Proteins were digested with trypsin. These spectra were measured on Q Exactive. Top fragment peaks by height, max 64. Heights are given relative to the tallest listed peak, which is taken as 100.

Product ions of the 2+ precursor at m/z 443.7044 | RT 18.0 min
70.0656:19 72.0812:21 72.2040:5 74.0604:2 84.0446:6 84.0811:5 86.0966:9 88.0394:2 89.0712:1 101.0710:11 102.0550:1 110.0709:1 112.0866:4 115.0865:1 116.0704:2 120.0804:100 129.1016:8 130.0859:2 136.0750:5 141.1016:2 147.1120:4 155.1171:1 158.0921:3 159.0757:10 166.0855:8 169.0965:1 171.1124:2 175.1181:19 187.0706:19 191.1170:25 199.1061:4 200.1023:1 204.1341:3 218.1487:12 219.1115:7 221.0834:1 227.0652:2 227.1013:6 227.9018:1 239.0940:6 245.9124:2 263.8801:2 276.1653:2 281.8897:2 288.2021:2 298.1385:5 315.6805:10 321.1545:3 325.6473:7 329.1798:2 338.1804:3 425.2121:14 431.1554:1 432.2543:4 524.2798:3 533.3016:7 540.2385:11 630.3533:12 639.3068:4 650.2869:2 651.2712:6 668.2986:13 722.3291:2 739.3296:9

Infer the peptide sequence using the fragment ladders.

Neutral precursor mass: 885.394 Da, from m/z 443.7044 at charge 2+.

In the y series, reading runs from the C-terminus and begins at water plus a proton (19.018):
y1 175.1181: +156.1003 = R
y2 338.1804: +163.0623 = Y
y3 425.2121: +87.0317 = S
y4 540.2385: +115.0264 = D
y5 668.2986: +128.0601 = Q
y6 739.3296: +71.0310 = A
Remaining mass between the last y ion and MH+: 147.07 = F

Spectrum assigned to FAQDSYR (calc. 885.398 Da).

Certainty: 0.99
Peak identities: 84.0446 imm. Q-NH3 | 88.0394 imm. D | 101.0710 imm. Q | 112.0866 imm. R-NH3 | 120.0804 imm. F | 136.0750 imm. Y | 158.0921 y1-NH3 | 175.1181 y1 | 191.1170 a2 | 200.1023 internal AQ | 219.1115 b2 | 321.1545 y2-NH3 | 325.6473 y5-H2O²⁺ | 338.1804 y2 | 425.2121 y3 | 540.2385 y4 | 650.2869 y5-H2O | 651.2712 y5-NH3 | 668.2986 y5 | 739.3296 y6